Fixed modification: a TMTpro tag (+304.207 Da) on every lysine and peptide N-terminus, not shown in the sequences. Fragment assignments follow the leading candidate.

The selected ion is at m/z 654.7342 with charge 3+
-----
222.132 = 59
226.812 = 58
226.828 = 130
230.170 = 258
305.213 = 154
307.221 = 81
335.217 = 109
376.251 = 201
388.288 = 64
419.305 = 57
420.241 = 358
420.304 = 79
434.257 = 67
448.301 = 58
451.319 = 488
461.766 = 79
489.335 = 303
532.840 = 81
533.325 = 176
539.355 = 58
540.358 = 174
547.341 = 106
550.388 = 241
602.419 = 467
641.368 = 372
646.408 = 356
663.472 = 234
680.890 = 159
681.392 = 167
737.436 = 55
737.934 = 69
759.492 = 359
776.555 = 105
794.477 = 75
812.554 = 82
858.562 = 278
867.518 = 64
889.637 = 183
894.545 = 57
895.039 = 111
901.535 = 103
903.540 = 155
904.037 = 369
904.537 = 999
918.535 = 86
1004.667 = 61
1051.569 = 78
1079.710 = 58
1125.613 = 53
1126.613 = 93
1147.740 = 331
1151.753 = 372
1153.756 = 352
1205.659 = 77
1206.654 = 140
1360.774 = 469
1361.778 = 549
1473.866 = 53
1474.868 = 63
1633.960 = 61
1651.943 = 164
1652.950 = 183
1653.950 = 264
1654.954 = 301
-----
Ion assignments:
tag ion: 305.21
b1: 376.25
y5(2+): 461.77
b2: 489.34
b3: 602.42
y9(2+): 680.89
y9(2+) isotope: 681.39
y10(2+): 737.44
y10(2+) isotope: 737.93
b5: 812.55
b11(2+): 894.55
b11(2+) isotope: 895.04
y6: 1051.57
y9: 1360.77
y9 isotope: 1361.78
y10: 1473.87
y10 isotope: 1474.87
Top hit: ALLPLVEEKADR
Confidence: 99%
Alternatives: none close
Modified residues: only the fixed ones
Elemental formula: C76[13C]14H154N18[15N]4O25
Calculated mass: 1961.1807 Da
Precursor error: +0.1 ppm
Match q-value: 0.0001
Order not shown by the fragments: P4-L5, E8-D11

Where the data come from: Digested with trypsin. Source instrument: Orbitrap Fusion Lumos.